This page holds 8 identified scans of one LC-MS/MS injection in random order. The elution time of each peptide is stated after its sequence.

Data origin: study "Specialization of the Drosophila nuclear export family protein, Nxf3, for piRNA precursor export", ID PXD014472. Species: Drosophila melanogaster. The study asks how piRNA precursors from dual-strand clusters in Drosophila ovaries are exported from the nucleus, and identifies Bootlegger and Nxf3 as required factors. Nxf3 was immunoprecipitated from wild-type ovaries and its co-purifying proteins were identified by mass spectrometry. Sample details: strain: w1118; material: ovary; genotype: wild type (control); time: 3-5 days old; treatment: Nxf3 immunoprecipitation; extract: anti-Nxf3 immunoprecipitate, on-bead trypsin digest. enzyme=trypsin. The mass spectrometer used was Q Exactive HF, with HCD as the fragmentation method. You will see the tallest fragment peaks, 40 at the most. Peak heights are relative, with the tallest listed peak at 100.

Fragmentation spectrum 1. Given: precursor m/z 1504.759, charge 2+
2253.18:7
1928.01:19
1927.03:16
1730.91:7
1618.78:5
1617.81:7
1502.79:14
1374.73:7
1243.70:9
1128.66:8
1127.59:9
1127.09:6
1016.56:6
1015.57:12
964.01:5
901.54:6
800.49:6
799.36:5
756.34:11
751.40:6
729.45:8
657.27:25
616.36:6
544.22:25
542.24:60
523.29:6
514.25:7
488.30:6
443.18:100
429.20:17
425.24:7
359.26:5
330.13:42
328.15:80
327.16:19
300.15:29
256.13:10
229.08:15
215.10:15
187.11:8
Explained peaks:
y3+ +VLK: 359.26
y4+ +E: 488.30
y5+ +Q: 616.36
y6+ +L: 729.45
y7+ +A: 800.49
y8+ +T: 901.54
y9+ +N: 1015.57
y10+ +I: 1128.66
y11+ +D: 1243.70
y12+ +M: 1374.73
y14+ +GA: 1502.79
y15+ +D: 1617.81
y16+ +L: 1730.91
y18+ +PV: 1927.03
y18++: 964.01
y22+: 2253.18
y22++: 1127.09
b2+ +[Acetyl]-AD: 229.08
b3+ +V: 328.15
b4+ +D: 443.18
b5+ +V: 542.24
b6+ +D: 657.27
b7+ +V: 756.34
a3+: 300.15
a5+: 514.25
internal DV-CO: 187.11
internal DV: 215.10
internal PSA: 256.13
internal PSAA: 327.16
internal DVD: 330.13
internal PVLD: 425.24
internal DVDV: 429.20
internal PSAAPV: 523.29
y22++ isotope: 1127.59
Candidate sequences:
#1 [Acetyl]-ADVDVDVPSAAPVLDGAMDINTALQEVLK (very high, 99%)
Retention time: 104.3 min

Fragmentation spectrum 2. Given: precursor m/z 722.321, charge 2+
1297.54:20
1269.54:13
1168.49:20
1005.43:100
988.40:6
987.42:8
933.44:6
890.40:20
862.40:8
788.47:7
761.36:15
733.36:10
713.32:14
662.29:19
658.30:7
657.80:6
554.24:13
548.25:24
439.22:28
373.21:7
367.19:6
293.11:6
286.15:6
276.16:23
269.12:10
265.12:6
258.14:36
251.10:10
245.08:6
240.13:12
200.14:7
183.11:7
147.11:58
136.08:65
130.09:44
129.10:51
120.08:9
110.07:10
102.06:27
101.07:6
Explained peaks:
y1+ +K: 147.11
y2+ +E: 276.16
y3+ +Y: 439.22
y4+ +D: 554.24
y10++: 657.80
b2+ +ER: 286.15
b4+ +FD: 548.25
b5+ +N: 662.29
b6+ +V: 761.36
b7+ +E: 890.40
b8+ +D: 1005.43
b9+ +Y: 1168.49
b10+ +E: 1297.54
y1-H2O+: 129.10
y1-NH3+: 130.09
y2-H2O+: 258.14
b2-NH3+: 269.12
b8-H2O+: 987.42
b8-NH3+: 988.40
a1+: 102.06
a6+: 733.36
a7+: 862.40
a10+: 1269.54
precursor-H2O++: 713.32
internal ED: 245.08
internal YE-CO: 265.12
internal YE: 293.11
imm(F): 120.08
imm(Y): 136.08
y10++ isotope: 658.30
Candidate sequences:
#1 ERFDNVEDYEK (very high, 99%)
Retention time: 29.8 min

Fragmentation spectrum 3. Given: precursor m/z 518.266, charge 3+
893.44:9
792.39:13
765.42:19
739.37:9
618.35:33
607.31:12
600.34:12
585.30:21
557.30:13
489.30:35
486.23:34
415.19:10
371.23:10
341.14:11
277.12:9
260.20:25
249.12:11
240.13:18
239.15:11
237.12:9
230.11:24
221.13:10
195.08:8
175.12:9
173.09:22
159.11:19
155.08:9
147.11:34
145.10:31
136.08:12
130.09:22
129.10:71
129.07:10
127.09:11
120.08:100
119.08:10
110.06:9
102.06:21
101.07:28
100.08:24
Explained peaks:
y1+ +K: 147.11
y2+ +I: 260.20
y4+ +TQ: 489.30
y5+ +E: 618.35
y6+ +F: 765.42
b2+ +AT: 173.09
y1-H2O+: 129.10
y1-NH3+: 130.09
y3-NH3+: 371.23
y5-H2O+: 600.34
b2-H2O+: 155.08
a2+: 145.10
internal TF-CO: 221.13
internal TQ: 230.11
internal TF: 249.12
internal FE: 277.12
imm(Q): 101.07
imm(E): 102.06
imm(F): 120.08
Candidate sequences:
#1 ATQKEETFETQIK (very high, 99%)
Retention time: 24.4 min

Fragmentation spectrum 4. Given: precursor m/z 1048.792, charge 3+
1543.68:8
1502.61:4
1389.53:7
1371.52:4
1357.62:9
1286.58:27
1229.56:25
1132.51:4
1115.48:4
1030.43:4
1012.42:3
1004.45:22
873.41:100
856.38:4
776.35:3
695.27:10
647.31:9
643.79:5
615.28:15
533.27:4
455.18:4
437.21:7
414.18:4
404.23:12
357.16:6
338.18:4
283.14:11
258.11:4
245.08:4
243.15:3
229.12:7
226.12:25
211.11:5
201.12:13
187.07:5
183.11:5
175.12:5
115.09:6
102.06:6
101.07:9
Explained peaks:
y1+ +R: 175.12
y4+ +GTA: 404.23
y5+ +E: 533.27
y6+ +N: 647.31
y7+ +E: 776.35
y8+ +P: 873.41
y8++: 437.21
y9+ +M: 1004.45
y10+ +Q: 1132.51
y11+ +P: 1229.56
y11++: 615.28
y12+ +G: 1286.58
y12++: 643.79
y13+ +A: 1357.62
y15+ +GE: 1543.68
b2+ +EV: 229.12
b9+: 1030.43
b12+ +EDD: 1389.53
b12++: 695.27
b13+ +L: 1502.61
y8-NH3+: 856.38
y10-NH3+: 1115.48
b2-H2O+: 211.11
b4-H2O+: 455.18
b9-H2O+: 1012.42
b12-H2O+: 1371.52
a1+: 102.06
a2+: 201.12
internal GE: 187.07
internal PQ: 226.12
internal NK: 243.15
internal ED: 245.08
internal GEA: 258.11
internal GPQ: 283.14
internal PQM: 357.16
internal GPQM: 414.18
imm(Q): 101.07
Candidate sequences:
#1 EVEDEDNKAEDDLVGEAGPQMPENEGTAR (very high, 99%)
Retention time: 42.1 min

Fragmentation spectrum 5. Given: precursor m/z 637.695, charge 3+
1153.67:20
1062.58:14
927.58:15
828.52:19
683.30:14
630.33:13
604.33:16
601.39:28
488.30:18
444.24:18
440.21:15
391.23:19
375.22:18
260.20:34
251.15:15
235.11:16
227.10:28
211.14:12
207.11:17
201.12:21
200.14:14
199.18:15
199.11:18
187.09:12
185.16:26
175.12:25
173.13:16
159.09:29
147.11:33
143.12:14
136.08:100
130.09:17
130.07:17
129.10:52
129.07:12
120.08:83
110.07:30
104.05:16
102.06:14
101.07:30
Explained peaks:
y1+ +K: 147.11
y2+ +L: 260.20
y3+ +D: 375.22
y4+ +L: 488.30
y5+ +L: 601.39
y7+ +NI: 828.52
y8+ +V: 927.58
y10+ +PE: 1153.67
b4+: 444.24
b5+ +W: 630.33
y1-H2O+: 129.10
y1-NH3+: 130.09
b2-NH3+: 227.10
internal PEVN: 440.21
imm(Q): 101.07
imm(E): 102.06
imm(W): 159.09
Candidate sequences:
#1 DKTVWQPEVNILLDLK (very high, 99%)
Retention time: 70.8 min

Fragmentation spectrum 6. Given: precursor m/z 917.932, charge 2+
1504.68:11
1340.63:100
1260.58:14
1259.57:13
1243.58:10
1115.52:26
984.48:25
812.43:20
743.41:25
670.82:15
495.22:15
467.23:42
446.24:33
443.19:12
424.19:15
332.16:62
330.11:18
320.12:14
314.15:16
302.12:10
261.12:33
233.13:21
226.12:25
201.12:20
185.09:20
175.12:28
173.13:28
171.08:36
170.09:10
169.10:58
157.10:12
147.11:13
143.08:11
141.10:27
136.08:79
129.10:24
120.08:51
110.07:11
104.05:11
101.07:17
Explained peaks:
y1+ +R: 175.12
y6+: 812.43
y8+ +GD: 984.48
y9+ +M: 1115.52
y10+ +Q: 1243.58
y11+ +P: 1340.63
y11++: 670.82
b2+ +AP: 169.10
b3+ +Y: 332.16
b4+ +Y: 495.22
b3-H2O+: 314.15
a2+: 141.10
a4+: 467.23
internal PQ: 226.12
internal PY-CO: 233.13
internal PY: 261.12
internal PYY: 424.19
imm(Q): 101.07
imm(M): 104.05
imm(F): 120.08
imm(Y): 136.08
Candidate sequences:
#1 APYYPQMGDEVVYFR (very high, 99%)
Retention time: 58.2 min

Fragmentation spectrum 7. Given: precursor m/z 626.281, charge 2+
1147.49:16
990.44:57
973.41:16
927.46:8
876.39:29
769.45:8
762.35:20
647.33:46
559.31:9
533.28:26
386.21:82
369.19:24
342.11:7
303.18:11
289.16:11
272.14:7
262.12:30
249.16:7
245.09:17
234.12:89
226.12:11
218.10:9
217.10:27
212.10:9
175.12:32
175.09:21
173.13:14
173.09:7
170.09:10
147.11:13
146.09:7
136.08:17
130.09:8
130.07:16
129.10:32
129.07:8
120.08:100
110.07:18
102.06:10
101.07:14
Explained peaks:
y1+ +R: 175.12
y2+ +N: 289.16
y3+ +P: 386.21
y4+ +F: 533.28
y5+ +N: 647.33
y6+ +D: 762.35
y7+ +N: 876.39
y8+ +N: 990.44
b2+ +NF: 262.12
y2-NH3+: 272.14
y3-NH3+: 369.19
y8-NH3+: 973.41
b2-NH3+: 245.09
a2+: 234.12
internal PN: 212.10
imm(F): 120.08
Candidate sequences:
#1 NFNNDNFPNR (very high, 99%)
Retention time: 27.3 min

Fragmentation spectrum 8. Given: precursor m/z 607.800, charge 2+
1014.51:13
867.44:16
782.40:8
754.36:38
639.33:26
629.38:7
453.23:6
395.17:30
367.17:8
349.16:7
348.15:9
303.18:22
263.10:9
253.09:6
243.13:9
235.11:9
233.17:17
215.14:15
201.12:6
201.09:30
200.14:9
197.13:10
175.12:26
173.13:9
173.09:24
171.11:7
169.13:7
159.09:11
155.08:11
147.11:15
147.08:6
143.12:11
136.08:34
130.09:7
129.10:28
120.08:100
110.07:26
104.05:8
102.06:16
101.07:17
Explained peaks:
y1+ +R: 175.12
y3+ +MF: 453.23
y5+ +SV: 639.33
y6+ +D: 754.36
y7+ +L: 867.44
y8+ +F: 1014.51
b2+ +AE: 201.09
b3+ +F: 348.15
a2+: 173.09
imm(E): 102.06
imm(M): 104.05
imm(F): 120.08
Candidate sequences:
#1 AEFLDSVMFR (very high, 99%)
Retention time: 60.4 min